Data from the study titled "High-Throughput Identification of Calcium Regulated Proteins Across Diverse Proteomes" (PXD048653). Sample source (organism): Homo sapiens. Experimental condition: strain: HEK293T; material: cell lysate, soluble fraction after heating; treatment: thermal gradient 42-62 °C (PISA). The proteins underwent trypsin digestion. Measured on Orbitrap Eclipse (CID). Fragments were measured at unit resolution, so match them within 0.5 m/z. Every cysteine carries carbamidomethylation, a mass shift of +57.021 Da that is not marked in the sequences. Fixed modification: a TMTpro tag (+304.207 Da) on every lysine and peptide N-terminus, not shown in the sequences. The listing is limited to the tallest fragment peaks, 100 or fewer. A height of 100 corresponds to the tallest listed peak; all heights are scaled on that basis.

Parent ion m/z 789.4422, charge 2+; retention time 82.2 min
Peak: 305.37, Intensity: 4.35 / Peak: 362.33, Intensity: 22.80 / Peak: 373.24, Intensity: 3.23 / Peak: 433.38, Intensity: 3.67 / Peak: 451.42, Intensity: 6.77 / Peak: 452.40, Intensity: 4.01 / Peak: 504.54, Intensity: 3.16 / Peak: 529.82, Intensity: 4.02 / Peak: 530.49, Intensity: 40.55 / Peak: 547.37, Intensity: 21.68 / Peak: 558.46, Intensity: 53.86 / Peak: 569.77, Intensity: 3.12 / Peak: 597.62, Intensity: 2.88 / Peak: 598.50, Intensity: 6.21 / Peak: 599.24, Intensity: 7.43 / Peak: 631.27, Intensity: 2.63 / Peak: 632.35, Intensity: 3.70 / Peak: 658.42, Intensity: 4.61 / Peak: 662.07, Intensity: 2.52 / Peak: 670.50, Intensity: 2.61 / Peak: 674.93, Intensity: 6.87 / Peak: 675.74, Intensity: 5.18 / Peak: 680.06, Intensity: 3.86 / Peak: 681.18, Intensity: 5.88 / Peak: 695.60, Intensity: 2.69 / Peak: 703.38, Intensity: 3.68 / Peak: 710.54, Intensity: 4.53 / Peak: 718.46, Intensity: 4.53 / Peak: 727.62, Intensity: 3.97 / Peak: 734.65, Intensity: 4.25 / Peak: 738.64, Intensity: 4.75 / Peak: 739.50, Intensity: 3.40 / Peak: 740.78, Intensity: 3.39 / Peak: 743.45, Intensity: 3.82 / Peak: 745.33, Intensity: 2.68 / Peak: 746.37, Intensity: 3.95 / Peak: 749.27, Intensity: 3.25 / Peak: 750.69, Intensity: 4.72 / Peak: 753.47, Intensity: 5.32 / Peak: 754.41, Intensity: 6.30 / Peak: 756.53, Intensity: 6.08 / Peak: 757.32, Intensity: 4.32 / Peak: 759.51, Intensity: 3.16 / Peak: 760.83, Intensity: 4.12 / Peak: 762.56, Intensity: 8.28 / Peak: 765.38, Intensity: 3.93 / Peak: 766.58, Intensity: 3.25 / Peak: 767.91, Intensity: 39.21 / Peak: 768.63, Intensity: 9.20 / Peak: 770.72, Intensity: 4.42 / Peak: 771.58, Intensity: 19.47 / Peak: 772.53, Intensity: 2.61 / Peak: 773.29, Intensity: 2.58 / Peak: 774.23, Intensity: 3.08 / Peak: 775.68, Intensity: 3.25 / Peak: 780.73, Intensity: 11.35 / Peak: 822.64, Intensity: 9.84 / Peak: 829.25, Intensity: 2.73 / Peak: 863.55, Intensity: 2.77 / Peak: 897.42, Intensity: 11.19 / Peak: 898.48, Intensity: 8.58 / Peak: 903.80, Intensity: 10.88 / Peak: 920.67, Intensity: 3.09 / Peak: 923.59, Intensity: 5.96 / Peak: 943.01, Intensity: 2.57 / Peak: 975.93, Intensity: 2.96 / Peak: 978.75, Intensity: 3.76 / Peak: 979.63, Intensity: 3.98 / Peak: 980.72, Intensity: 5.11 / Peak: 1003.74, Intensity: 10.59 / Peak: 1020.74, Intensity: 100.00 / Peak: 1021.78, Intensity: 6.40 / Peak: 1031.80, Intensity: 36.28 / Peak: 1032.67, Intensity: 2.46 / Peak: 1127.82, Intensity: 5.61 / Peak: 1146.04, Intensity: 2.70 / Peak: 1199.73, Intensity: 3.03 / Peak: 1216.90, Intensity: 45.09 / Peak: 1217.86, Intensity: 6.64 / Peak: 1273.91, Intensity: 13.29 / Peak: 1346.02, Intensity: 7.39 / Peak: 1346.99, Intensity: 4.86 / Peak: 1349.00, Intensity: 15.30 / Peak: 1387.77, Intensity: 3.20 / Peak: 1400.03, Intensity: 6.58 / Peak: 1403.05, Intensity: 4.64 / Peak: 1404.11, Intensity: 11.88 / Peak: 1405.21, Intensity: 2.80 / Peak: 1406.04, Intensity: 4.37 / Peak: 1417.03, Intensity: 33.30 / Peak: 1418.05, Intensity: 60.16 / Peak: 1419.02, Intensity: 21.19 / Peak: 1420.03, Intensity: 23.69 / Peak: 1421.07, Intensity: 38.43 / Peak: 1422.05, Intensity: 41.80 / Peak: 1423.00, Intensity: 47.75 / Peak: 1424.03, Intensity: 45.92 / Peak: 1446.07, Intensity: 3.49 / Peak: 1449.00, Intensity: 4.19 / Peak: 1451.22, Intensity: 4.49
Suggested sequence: GPVPTFQPFQR
Conf.: 0.99
Could also be: none in contention
PTMs: only the fixed ones
Chemical formula: C68[13C]7H113N17[15N]2O18
Matched intensity: 37%
Bonds covered: 7 of 10
Species: Homo sapiens
Precursor neutral mass: 1576.870 Da
Order not shown by the fragments: P2-V3, P8-Q10
Assigned peaks: b1 at 362.33, y3-NH3 at 433.38, a3 at 530.49, y4 at 547.37, b3 at 558.46, b5-H2O at 738.64, b5 at 756.53, parent-H2O²⁺ at 780.73, y6 at 822.64, b6 at 903.80, y7 at 923.59, y8-NH3 or a7 at 1003.74, y8 at 1020.74, y8 isotope at 1021.78, b7 at 1031.80, b7 isotope at 1032.67, y10 at 1216.90, y10 isotope at 1217.86, b10 at 1404.11, b10 isotope at 1405.21